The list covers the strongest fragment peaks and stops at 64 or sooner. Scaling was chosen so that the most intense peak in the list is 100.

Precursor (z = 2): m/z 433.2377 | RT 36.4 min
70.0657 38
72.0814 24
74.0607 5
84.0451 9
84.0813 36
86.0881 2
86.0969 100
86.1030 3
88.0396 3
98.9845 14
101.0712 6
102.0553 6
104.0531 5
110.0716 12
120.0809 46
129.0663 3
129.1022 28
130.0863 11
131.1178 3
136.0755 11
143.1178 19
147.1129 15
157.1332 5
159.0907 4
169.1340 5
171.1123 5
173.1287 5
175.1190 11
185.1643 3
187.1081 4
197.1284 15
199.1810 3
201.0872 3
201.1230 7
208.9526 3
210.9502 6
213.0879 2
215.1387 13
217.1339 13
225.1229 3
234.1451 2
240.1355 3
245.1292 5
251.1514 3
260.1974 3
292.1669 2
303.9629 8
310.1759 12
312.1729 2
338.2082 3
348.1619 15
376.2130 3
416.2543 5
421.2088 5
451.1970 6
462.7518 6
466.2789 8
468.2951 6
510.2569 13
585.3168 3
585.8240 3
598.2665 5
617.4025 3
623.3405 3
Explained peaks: {"86.10": "L/I immonium", "84.08": "K-NH3 immonium", "129.10": "y(1)-H2O", "147.11": "y(1)", "215.14": "a(2)", "510.26": "y(4)", "310.18": "y(2)", "130.09": "y(1)-NH3", "136.08": "Y immonium", "84.05": "E-H2O immonium", "102.06": "a(1)", "421.21": "y(3)-H2O", "338.21": "b(3)-H2O", "225.12": "b(2)-H2O", "623.34": "y(5)", "312.17": "y(5)^2+", "292.17": "y(2)-H2O"}
Call: ELLAEYK
P(correct): 90%
PTMs: none | Elemental formula: C40H64N8O13 | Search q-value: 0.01 | Protein's organism: Mus musculus | Neutral mass: 864.461 Da | Order not shown by the fragments: E1-L2, A4-E5

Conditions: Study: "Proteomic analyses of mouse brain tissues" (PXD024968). Species of origin: Mus musculus. Protease for the digest: trypsin. MS2 spectra: HCD, acquired on Q Exactive HF.